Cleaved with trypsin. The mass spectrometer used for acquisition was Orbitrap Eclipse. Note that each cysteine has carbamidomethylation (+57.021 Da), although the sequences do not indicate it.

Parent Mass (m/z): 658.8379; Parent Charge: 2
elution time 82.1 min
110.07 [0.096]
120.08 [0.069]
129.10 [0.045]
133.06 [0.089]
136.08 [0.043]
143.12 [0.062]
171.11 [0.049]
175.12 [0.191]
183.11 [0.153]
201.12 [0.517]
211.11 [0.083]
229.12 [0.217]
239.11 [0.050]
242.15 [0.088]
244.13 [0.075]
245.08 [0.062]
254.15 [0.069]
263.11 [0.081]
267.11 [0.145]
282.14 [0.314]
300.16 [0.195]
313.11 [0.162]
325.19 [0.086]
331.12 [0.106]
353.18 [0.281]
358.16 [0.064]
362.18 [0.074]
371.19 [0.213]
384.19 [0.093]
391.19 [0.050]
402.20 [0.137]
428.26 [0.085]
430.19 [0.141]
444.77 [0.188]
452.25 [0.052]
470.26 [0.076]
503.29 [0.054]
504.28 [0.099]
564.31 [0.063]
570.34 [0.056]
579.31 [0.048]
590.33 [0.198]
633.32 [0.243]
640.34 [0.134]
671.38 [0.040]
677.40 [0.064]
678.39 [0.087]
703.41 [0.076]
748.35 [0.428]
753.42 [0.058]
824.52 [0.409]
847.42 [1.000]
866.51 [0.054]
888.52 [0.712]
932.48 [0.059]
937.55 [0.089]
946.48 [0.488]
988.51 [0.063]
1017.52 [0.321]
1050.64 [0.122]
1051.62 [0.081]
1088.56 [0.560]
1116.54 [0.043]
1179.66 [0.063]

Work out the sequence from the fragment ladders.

Taking the precursor at m/z 658.8379 with its charge of 2+, we get a neutral mass of 1315.661 Da.

Take water plus a proton (19.018) as the start and read the y series from the C-terminus:
y1 175.12: +156.10 = R
y3 391.19: +216.07 = a gap, perhaps D + T, or E + S
y4 504.28: +113.09 = L/I
y5 633.32: +129.04 = E
y6 748.35: +115.03 = D
y7 847.42: +99.07 = V
y8 946.48: +99.06 = V
y9 1017.52: +71.04 = A
y10 1088.56: +71.04 = A
Remainder from the last y ion to MH+: 228.11 = a gap, perhaps D + L/I, or E + V, or M + P

b series, N-terminal end first, starting from the mass of a proton (1.007):
b2 229.12: +228.11 = a gap, perhaps D + L/I, or E + V, or M + P
b3 300.16: +71.04 = A
b4 371.19: +71.03 = A
b5 470.26: +99.07 = V

Together the steps give [228.11 Da]AAVVDEL[216.07 Da]R, with each open stretch written as its mass. I and L are not distinguished.

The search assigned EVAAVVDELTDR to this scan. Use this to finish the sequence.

228.11: EV, 228.111 by calculation
216.07: TD, 216.075 by calculation
The whole peptide comes to 1315.662 Da, against 1315.661 measured.

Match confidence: almost certain, 99%
Peak identities:
143.12 int. VA-CO
171.11 int. VA
175.12 y1
201.12 a2
211.11 b2-H2O
229.12 b2
242.15 int. VAA
245.08 int. DE
282.14 b3-H2O
300.16 b3
353.18 b4-H2O
358.16 int. DEL
371.19 b4
391.19 y3
452.25 b5-H2O
470.26 b5
504.28 y4
633.32 y5
748.35 y6
847.42 y7
946.48 y8
1017.52 y9
1088.56 y10
Probable second peptide in the scan: HELALLPDVPGR/2 at m/z 658.87, with b2 267.11, y4 428.26, b5 564.31, y6 640.34, y7 753.42, y8 866.51, y9 937.55